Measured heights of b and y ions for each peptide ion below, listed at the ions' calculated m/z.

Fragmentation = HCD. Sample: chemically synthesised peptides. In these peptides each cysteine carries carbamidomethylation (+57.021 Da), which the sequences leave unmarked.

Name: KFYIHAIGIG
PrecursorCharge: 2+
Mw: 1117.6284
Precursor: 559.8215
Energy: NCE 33
mz: [189.123,246.145,276.171,345.192,359.229,380.711,437.253,439.234,465.763,522.305,567.325,689.377,760.414,843.472,873.498,930.520,990.541]
intensity: [245,102,102,999,41,714,143,61,795,143,163,184,326,102,122,265,82]
ann: ["y2","y3","b2","b5(2+)","y4","b6(2+)","b7(2+)","b3","b8(2+)","b9(2+)","y6","b5","b6","y8","b7","b8","y9"]

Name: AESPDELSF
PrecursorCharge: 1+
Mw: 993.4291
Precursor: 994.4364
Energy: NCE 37
mz: [166.086,201.087,253.118,288.119,366.202,385.172,500.199,610.272,629.241,707.325,742.325]
intensity: [180,999,400,539,30,70,130,20,180,80,30]
ann: ["y1","b2","y2","b3","y3","b4","b5","y5","b6","y6","b7"]

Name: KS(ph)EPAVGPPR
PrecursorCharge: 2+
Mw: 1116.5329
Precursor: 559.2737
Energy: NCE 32
mz: [175.119,272.172,296.101,347.206,369.224,425.143,426.246,525.314,596.352,693.404,822.447,989.445]
intensity: [121,52,138,69,172,34,603,189,138,999,293,17]
ann: ["y1","y2","b2","y7(2+)","y3","b3","y4","y5","y6","y7","y8","y9"]

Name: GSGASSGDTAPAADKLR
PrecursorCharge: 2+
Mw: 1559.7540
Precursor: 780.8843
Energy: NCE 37
mz: [145.061,175.119,202.082,273.119,288.203,360.151,416.298,421.248,531.325,557.796,602.362,619.232,644.828,673.399,770.452,841.489,942.537,1057.564,1114.585,1201.617,1288.649,1359.686]
intensity: [60,160,150,90,60,50,420,20,70,20,70,10,20,70,999,300,390,130,290,250,210,10]
ann: ["b2","y1","b3","b4","y2","b5","y3","y8(2+)","y4","y11(2+)","y5","b8","y13(2+)","y6","y7","y8","y9","y10","y11","y12","y13","y14"]

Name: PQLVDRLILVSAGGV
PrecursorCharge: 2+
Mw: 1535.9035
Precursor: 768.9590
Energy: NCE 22
mz: [118.086,175.108,226.119,232.129,303.166,339.203,390.198,438.271,468.287,489.267,524.829,553.298,574.364,602.351,617.880,653.398,681.909,709.399,710.420,715.435,822.483,935.567,984.620,1048.651,1099.647,1147.720,1198.715,1234.752,1305.789,1311.799]
intensity: [20,40,100,140,130,50,999,40,30,220,120,30,310,280,240,130,320,20,330,30,40,300,20,210,30,719,30,90,30,50]
ann: ["y1","y2","b2","y3","y4","b3","y5","b4","b8(2+)","y6","b9(2+)","b5","b10(2+)","y7","b11(2+)","b12(2+)","b13(2+)","b6","b14(2+)","y8","b7","b8","y10","b9","y11","b10","y12","b11","b12","y13"]